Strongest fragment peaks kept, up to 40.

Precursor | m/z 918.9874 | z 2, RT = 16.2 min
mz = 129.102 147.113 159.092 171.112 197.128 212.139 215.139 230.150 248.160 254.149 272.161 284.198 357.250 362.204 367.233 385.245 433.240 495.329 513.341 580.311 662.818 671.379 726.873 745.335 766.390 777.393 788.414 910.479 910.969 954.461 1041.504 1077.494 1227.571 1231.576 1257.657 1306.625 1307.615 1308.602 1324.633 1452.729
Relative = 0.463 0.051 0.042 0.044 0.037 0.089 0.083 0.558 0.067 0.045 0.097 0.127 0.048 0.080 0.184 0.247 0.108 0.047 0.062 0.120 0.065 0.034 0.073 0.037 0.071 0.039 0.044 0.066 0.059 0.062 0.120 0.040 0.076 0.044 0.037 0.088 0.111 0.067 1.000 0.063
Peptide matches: {"LGITKPWSSTWFANTK": 0.99}
PTMs: none
Calculated monoisotopic mass: 1835.9570 Da
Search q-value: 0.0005
Assigned peaks: y1-H2O 129.102, y1 147.113, Imm-W 159.092, b2 171.112, internal IT-H2O 197.128, internal IT 215.139, y2-H2O 230.150, y2 248.160, internal GIT-H2O 254.149, internal GIT 272.161, b3 284.198, a4 357.250, y3 362.204, b4-H2O 367.233, b4 385.245, y4 433.240, b5-H2O 495.329, b5 513.341, y5 580.311, y11^2 662.818, y12^2 726.873, internal PWSSTW 745.335, y6 766.390, y13^2 777.393, p-NH3^2 910.479, y8 954.461, y9 1041.504, y10 1227.571, b11 1257.657, y11-H2O 1306.625, y11-NH3 1307.615, y11 1324.633, y12 1452.729

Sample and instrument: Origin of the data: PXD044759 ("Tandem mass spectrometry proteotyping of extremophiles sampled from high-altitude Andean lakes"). Digest: trypsin. Data acquired on Q Exactive HF.